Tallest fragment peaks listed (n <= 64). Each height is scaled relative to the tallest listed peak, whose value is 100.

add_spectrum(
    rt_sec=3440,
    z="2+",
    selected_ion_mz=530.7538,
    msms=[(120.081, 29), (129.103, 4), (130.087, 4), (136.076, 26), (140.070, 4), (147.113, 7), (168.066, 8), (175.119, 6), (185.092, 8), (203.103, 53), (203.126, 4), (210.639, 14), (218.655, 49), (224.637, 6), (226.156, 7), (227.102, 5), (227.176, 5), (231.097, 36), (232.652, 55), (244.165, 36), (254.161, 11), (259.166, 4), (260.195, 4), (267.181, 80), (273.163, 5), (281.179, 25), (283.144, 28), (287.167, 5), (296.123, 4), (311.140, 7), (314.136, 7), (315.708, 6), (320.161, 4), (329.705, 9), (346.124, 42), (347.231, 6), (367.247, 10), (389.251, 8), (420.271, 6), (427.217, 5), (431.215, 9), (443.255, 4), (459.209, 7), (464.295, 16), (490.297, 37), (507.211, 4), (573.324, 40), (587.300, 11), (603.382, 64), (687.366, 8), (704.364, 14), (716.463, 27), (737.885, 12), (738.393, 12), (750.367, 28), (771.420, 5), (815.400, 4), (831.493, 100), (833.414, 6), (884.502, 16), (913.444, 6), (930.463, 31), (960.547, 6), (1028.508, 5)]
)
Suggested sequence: FYYIDDPK
Confidence in the match: 0.99
Could also be: -
Mods: none; Molecular formula: C52H69N9O15; Precursor mass error: +1.6 ppm; Matched intensity: 17%; Bonds covered: 5 of 7; Protein: Complement C3 (C3, A6KQR3)
Identified fragments:
244.17 → y2
120.08 → F immonium
283.14 → a2
750.37 → y6
136.08 → Y immonium
587.30 → y5
147.11 → y1
311.14 → b2
226.16 → y2-H2O
913.44 → y7
129.10 → y1-H2O
130.09 → y1-NH3
Looks chimeric with: LPRPPPPEMPESLK, charge 3, m/z 529.96; its peaks: y2 260.20, y3 347.23, b3 367.25, b4 464.30, y5 573.32, y6 704.36, y7 833.41, b8 884.50, y8 930.46

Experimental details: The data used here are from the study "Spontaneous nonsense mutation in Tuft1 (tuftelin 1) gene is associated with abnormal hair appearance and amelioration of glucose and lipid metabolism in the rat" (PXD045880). This one is from Rattus norvegicus. Digestion enzyme: trypsin. The spectra come from Orbitrap Exploris 480, and fragmentation was by HCD.